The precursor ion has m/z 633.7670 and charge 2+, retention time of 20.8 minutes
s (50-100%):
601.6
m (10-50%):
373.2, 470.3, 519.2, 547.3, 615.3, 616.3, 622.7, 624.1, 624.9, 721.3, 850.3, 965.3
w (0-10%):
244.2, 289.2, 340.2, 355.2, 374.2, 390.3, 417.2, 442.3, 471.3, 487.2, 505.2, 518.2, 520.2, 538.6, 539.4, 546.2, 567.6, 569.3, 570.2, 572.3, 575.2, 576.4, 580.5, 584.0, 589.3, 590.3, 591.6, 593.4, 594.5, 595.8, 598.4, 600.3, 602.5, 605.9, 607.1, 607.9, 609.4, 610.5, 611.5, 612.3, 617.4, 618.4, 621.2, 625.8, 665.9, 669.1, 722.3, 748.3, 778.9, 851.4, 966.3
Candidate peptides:
1. [+42.0106]-MKDESDENTR [99%]
Molecular formula: C48H79N15O23S | Theoretical neutral mass: 1265.5194 Da | Matched intensity: 41% | Backbone bonds with an ion: 6 of 9 | Order taken from the database: S5-D6, N8-R10
Labelled peaks:
- y3-NH3, 373.2
- y3-NH3 M+1, 374.2
- y3, 390.3
- b3, 417.2
- a4, 518.2
- y4, 519.2
- y4 M+1, 520.2
- b4, 546.2
- y9^2+, 547.3
- b5-H2O, 615.3
- precursor-H2O^2+, 624.9
- y6, 721.3
- y6 M+1, 722.3
- b6, 748.3
- y7, 850.3
- y7 M+1, 851.4
- y8, 965.3
- y8 M+1, 966.3

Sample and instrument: The biological source of the sample is Magallana gigas. The sample: material: gill mitochondria; extract: phosphoprotein-enriched mitochondrial proteins. The proteins had been digested by trypsin. The peptide ions were fragmented by CID. Fragment tolerance: 0.5 m/z.